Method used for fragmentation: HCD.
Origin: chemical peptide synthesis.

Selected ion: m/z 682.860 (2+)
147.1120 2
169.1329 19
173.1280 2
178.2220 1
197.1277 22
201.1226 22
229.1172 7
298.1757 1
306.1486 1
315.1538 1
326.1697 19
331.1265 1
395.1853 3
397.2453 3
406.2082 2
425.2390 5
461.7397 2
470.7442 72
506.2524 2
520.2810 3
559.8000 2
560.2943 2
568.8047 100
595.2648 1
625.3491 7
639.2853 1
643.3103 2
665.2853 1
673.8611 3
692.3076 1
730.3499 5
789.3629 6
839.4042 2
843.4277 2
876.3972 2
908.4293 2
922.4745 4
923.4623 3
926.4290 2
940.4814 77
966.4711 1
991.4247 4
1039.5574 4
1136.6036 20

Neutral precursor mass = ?
First m/z − 1.00728, then × 2: 1363.705 Da.

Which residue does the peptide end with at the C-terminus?
Lysine, symbol K.

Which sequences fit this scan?
DIPVPLSHSTNGK
P(correct): 0.99
Other candidates: -

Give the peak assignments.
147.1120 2 y1
169.1329 19 int. PV-CO
173.1280 2 n/a
178.2220 1 n/a
197.1277 22 int. PV
201.1226 22 a2
229.1172 7 b2
298.1757 1 a3
306.1486 1 n/a
315.1538 1 n/a
326.1697 19 b3
331.1265 1 n/a
395.1853 3 n/a
397.2453 3 a4
406.2082 2 n/a
425.2390 5 b4
461.7397 2 y9-H2O^2+
470.7442 72 y9^2+
506.2524 2 y5
520.2810 3 y10^2+
559.8000 2 y11-H2O^2+
560.2943 2 y11-NH3^2+
568.8047 100 y11^2+
595.2648 1 n/a
625.3491 7 y12^2+
639.2853 1 n/a
643.3103 2 y6
665.2853 1 n/a
673.8611 3 parent-H2O^2+
692.3076 1 n/a
730.3499 5 y7
789.3629 6 n/a
839.4042 2 n/a
843.4277 2 y8
876.3972 2 n/a
908.4293 2 n/a
922.4745 4 y9-H2O
923.4623 3 y9-NH3
926.4290 2 n/a
940.4814 77 y9
966.4711 1 n/a
991.4247 4 n/a
1039.5574 4 y10
1136.6036 20 y11

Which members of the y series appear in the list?
y1, y5, y6, y7, y8, y9, y10, y11 and y12.

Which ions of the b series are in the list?
b2, b3 and b4.